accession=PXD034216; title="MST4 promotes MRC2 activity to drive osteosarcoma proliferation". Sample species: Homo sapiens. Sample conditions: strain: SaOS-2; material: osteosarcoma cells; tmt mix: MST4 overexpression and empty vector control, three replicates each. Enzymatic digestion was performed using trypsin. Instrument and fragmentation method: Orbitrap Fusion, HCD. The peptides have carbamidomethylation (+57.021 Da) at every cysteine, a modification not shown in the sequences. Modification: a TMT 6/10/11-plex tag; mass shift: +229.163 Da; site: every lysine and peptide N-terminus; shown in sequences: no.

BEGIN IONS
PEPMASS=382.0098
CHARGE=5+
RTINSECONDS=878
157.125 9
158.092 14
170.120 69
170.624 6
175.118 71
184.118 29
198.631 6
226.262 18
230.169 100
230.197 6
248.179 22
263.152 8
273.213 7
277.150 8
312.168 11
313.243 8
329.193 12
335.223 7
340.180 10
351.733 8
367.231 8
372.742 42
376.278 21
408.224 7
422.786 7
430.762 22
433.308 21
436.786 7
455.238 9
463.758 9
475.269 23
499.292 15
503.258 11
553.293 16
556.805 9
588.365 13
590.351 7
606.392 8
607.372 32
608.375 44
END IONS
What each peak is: y1 (175.118), y4 (503.258), y5 2+ (430.762), y6 2+ (499.292), y7 2+ (556.805), b1 (367.231), b1 2+ (184.118), b3 (553.293), b3 2+ (277.150), b6 2+ (455.238), y1-NH3 (158.092), tag ion (230.169)
Proposed peptide: HGELQDHKEQAR [99%]
PTMs: only the fixed ones; Molecular formula: C75[13C]8H134N24[15N]2O25; Theoretical neutral mass: 1905.0223 Da; Explained intensity: 41%; Cleavages seen: 7 of 11; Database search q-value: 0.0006; Protein's organism: Homo sapiens